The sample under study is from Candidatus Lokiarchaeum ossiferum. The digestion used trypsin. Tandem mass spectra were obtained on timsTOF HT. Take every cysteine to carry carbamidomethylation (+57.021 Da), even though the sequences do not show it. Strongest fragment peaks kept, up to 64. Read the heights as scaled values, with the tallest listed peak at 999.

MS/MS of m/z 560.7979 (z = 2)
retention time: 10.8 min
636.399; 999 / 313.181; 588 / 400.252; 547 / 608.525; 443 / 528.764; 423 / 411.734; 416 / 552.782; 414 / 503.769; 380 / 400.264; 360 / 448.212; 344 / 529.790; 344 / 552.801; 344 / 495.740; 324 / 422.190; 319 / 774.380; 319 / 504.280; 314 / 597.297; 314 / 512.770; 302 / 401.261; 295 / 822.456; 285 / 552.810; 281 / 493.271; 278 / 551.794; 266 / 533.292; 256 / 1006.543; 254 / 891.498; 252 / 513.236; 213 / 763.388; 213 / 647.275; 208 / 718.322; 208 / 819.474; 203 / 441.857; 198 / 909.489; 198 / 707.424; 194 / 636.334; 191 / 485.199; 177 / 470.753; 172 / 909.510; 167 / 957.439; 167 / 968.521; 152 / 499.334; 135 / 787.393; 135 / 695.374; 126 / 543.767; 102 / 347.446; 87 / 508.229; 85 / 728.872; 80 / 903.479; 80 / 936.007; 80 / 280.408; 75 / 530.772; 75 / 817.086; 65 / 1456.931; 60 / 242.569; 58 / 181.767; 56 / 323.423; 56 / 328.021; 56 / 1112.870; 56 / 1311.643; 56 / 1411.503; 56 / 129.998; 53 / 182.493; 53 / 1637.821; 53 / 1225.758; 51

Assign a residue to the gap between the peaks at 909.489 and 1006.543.
Gap 97.054: proline (P), residue mass 97.053.

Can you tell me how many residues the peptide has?
10 residues long.

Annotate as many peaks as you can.
y3+ = 400.264 | y4+ = 499.334 | y5+ = 636.399 | y6+ = 707.424 | y7+ = 822.456 | y7++ = 411.734 | y8+ = 909.489 | y9+ = 1006.543 | y9++ = 503.769 | b5+ = 485.199 | b9-NH3+ = 957.439 | p-H2O++ = 551.794

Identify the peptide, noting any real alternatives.
NPSDAHVRPK
Confidence: very high

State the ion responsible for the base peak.
For m/z 636.399, the assignment is y5+: the last 5 residues (HVRPK), charge 1+.

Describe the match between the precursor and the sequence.
The calculated m/z is 560.7965, so the error is +2.4 ppm.

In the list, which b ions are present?
b5.